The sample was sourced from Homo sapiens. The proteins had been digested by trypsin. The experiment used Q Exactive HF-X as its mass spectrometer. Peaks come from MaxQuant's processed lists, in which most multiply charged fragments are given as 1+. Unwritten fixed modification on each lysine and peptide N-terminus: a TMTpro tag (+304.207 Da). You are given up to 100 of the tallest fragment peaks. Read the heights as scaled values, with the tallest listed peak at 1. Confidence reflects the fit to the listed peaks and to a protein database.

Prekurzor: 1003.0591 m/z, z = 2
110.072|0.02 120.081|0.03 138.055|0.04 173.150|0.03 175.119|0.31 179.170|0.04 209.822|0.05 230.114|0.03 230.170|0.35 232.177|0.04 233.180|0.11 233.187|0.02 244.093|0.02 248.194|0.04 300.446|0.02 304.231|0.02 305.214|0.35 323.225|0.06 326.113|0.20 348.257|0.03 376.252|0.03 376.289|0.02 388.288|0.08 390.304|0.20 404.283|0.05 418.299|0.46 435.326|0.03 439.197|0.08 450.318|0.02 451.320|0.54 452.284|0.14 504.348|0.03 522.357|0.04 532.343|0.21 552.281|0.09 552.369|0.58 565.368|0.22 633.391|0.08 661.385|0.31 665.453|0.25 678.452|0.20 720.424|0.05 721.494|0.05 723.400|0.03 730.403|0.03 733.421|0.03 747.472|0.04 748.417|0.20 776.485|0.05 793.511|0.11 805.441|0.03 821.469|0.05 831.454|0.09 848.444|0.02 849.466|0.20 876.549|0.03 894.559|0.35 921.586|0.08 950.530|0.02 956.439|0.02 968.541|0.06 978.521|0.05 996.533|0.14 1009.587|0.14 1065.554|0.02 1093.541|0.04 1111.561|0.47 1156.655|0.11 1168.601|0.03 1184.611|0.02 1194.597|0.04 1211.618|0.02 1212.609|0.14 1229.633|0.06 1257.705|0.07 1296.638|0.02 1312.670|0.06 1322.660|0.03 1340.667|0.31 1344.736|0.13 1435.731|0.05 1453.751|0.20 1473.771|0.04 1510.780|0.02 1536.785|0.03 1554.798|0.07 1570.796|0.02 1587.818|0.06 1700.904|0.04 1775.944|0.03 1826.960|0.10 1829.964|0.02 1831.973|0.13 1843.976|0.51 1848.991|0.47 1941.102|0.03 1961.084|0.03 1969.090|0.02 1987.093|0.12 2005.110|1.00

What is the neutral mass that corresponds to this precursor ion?
2004.104 Da, calculated as (m/z − 1.00728) × 2.

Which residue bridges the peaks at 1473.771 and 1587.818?
Here the gap is 114.047, a match for asparagine (N) with its residue mass of 114.043.

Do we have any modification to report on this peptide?
No, there is none to report.

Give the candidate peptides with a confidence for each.
LNESTFDTQITK 0.99

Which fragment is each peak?
451.320 y1, 552.369 y2, 665.453 y3, 793.511 y4, 894.559 y5, 1009.587 y6, 1156.655 y7, 1257.705 y8, 1344.736 y9, 1473.771 y10, 1587.818 y11, 418.299 b1, 532.343 b2, 661.385 b3, 748.417 b4, 849.466 b5, 996.533 b6, 1111.561 b7, 1212.609 b8, 1340.667 b9, 1453.751 b10, 1554.798 b11, 776.485 y4-NH3, 876.549 y5-H2O, 1570.796 y11-NH3, 730.403 b4-H2O, 831.454 b5-H2O, 978.521 b6-H2O, 1093.541 b7-H2O, 1194.597 b8-H2O, 1322.660 b9-H2O, 1435.731 b10-H2O, 1536.785 b11-H2O, 390.304 a1, 504.348 a2, 633.391 a3, 720.424 a4, 821.469 a5, 968.541 a6, 1184.611 a8, 1312.670 a9, 2005.110 p, 230.114 int TQ, 244.093 int NE, 120.081 imm F, 305.214 whole tag

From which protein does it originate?
DNA-dependent protein kinase catalytic subunit (PRKDC, P78527), residues 1858 to 1869.